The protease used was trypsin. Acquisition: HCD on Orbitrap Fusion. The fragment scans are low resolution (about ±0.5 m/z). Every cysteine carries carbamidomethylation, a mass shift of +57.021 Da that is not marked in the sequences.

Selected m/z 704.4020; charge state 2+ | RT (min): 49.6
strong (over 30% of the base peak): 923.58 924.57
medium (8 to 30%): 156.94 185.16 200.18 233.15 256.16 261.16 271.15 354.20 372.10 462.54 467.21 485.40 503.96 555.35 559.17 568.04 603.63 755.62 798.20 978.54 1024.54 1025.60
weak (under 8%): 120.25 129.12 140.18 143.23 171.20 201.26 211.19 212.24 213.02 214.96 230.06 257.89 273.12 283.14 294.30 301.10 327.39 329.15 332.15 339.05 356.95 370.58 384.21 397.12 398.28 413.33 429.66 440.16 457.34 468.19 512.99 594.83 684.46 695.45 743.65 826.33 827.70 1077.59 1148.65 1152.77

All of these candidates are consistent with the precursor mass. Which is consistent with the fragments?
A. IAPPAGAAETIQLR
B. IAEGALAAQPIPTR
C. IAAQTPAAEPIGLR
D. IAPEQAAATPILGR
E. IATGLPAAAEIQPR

IAAQTPAAEPIGLR, candidate C.

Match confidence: high, 99%
Fragment ions: 555.35 -> y5 | 684.46 -> y6 | 755.62 -> y7 | 923.58 -> y9 | 462.54 -> y9^2 | 1024.54 -> y10 | 512.99 -> y10^2 | 1152.77 -> y11 | 185.16 -> b2 | 256.16 -> b3 | 384.21 -> b4 | 485.40 -> b5 | 271.15 -> y2-NH3 | 503.96 -> y10-H2O^2 | 568.04 -> y11-H2O^2 | 467.21 -> b5-H2O | 457.34 -> a5 | 695.45 -> prec-H2O^2 | 924.57 -> y9 M+1